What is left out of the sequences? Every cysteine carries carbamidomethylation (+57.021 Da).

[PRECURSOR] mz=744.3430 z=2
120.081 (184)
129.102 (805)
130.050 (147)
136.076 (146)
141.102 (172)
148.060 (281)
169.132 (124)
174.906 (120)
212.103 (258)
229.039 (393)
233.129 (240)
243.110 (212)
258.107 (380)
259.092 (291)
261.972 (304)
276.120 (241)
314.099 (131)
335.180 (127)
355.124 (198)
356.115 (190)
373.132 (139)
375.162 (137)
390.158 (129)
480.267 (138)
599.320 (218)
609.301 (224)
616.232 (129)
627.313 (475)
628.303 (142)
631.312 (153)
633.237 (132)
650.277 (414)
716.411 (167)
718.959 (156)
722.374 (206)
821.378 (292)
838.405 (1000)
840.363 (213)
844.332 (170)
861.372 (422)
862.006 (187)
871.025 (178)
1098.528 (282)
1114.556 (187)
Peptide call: KTSYFPNPYNQE
ID confidence: highly likely
Modifications: none
Formula: C68H94N16O22
Calculated mass: 1486.6729 Da
Bond coverage: 5 of 11
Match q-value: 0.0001
Protein: Secretogranin-2 (SCG2, P13521)
Position in protein: 449-460
Observed mass: 1486.671 Da
Peaks accounted for:
ion	m/z
y1	148.06
y2	276.12
y3	390.16
y5	650.28
y7	861.37
b5	627.31
b7	838.41
b9	1098.53
y1-H2O	130.05
y2-H2O	258.11
y2-NH3	259.09
y3-NH3	373.13
b5-H2O	609.30
b7-NH3	821.38
a5	599.32
int PN	212.10
int NQ	243.11
imm. F	120.08
imm. Y	136.08

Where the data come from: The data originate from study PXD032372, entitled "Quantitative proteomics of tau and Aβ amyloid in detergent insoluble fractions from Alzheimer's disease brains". Sample source (organism): Homo sapiens. Sample details: material: frontal cortex; clinical group: Alzheimer's disease. Protein cleavage by Lys-N. Acquired on Orbitrap Eclipse with HCD.